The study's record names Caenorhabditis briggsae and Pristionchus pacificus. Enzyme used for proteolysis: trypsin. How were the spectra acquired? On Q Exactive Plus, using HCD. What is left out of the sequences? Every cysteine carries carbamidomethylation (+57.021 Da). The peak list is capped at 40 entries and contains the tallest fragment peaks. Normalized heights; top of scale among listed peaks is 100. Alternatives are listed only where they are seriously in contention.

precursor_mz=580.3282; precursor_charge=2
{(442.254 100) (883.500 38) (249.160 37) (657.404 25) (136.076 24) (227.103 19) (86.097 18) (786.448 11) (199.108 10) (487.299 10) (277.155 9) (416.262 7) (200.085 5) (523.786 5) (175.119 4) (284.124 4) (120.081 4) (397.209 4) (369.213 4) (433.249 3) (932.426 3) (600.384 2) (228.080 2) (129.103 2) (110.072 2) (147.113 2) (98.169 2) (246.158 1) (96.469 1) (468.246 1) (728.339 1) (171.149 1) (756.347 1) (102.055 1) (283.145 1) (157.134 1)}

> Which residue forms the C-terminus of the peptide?
Residue: arginine (R).

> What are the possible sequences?
LYPEGLAGLAR 0.99

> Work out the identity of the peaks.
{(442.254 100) [y9^2] (883.500 38) [y9] (249.160 37) [a2] (657.404 25) [y7] (136.076 24) [imm(Y)] (227.103 19) [internal PE] (86.097 18) [imm(L/I)] (786.448 11) [y8] (199.108 10) [internal PE-CO] (487.299 10) [y5] (277.155 9) [b2] (416.262 7) [y4] (200.085 5) [unknown] (523.786 5) [y10^2] (175.119 4) [y1] (284.124 4) [internal PEG] (120.081 4) [unknown] (397.209 4) [internal PEGL] (369.213 4) [unknown] (433.249 3) [y9-H2O^2] (932.426 3) [unknown] (600.384 2) [y6] (228.080 2) [unknown] (129.103 2) [unknown] (110.072 2) [unknown] (147.113 2) [unknown] (98.169 2) [unknown] (246.158 1) [y2] (96.469 1) [unknown] (468.246 1) [internal PEGLA] (728.339 1) [unknown] (171.149 1) [unknown] (756.347 1) [unknown] (102.055 1) [imm(E)] (283.145 1) [unknown] (157.134 1) [unknown]}

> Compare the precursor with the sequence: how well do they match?
The calculated value is m/z 580.3271, and the resulting error is +1.8 ppm.

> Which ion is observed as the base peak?
m/z 442.254 is labelled y9^2, which refers to the last 9 residues (PEGLAGLAR), charge 2+.

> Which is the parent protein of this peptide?
V-type proton ATPase subunit (WBGene00101590, A0A2A6BL37, Pristionchus pacificus), residues 244 to 254.

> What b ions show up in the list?
b2.